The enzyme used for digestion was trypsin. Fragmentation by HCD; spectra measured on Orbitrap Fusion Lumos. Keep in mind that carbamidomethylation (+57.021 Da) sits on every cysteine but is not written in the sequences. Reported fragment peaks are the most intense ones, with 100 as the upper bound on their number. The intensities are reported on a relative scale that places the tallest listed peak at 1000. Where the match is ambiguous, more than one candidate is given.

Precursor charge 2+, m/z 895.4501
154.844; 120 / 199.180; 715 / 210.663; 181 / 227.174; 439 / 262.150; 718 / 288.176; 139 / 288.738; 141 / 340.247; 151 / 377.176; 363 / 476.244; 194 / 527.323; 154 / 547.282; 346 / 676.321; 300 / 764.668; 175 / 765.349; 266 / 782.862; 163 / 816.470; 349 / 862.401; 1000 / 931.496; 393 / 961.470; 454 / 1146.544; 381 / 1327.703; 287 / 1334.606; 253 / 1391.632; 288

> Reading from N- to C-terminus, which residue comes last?
Arginine, written R.

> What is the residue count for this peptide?
Peptide length = 17 residues.

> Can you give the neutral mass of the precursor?
Take the m/z, subtract 1.00728, multiply what remains by 2, and you get 1788.886 Da.

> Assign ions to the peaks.
| m/z | ion |
|---|---|
| 862.40 | y7 |
| 262.15 | y2 |
| 199.18 | a2 |
| 961.47 | y8 |
| 227.17 | b2 |
| 1146.54 | y10 |
| 377.18 | y3 |
| 547.28 | y5 |
| 676.32 | y6 |
| 1391.63 | y13 |
| 1334.61 | y12 |
| 476.24 | y4 |

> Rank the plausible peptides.
LIATGGMGQVWEAVDSR
Match probability: 99%